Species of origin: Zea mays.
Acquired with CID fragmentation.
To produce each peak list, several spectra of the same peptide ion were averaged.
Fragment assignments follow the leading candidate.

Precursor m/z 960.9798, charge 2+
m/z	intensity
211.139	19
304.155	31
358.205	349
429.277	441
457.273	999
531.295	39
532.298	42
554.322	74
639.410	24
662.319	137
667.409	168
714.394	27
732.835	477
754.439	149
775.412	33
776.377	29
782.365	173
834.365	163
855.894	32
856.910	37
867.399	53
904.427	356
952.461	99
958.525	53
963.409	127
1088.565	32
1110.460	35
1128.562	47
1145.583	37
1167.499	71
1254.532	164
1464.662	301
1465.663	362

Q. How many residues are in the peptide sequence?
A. Residue count: 17.

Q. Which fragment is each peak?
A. [(304.155, "y2 +ER"), (662.319, "y5 +NMI"), (834.365, "y7 +GD"), (963.409, "y8 +E"), (1110.460, "y9 +F"), (1167.499, "y10 +G"), (1254.532, "y11 +S"), (1464.662, "y13 +PI"), (732.835, "y13++"), (782.365, "y14++ +V"), (855.894, "y15++ +F"), (904.427, "y16++ +P"), (211.139, "b2 +IP"), (358.205, "b3 +F"), (457.273, "b4 +V"), (554.322, "b5 +P"), (667.409, "b6 +I"), (754.439, "b7 +S"), (958.525, "b9 +GF"), (429.277, "a4"), (639.410, "a6"), (952.461, "parent-NH3++"), (1465.663, "y13 isotope")]

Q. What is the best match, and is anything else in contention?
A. IPFVPISGFEGDNMIER
P(correct): 99%

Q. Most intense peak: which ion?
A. Ion b4 is the peak at m/z 457.273: the first 4 residues (IPFV), charge 1+.

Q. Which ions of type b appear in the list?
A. b2, b3, b4, b5, b6, b7 and b9.

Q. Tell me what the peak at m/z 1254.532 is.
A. The peak at m/z 1254.532 is y11: the last 11 residues (SGFEGDNMIER), charge 1+.

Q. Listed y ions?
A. y2, y5, y7, y8, y9, y10, y11, y13, y14, y15 and y16.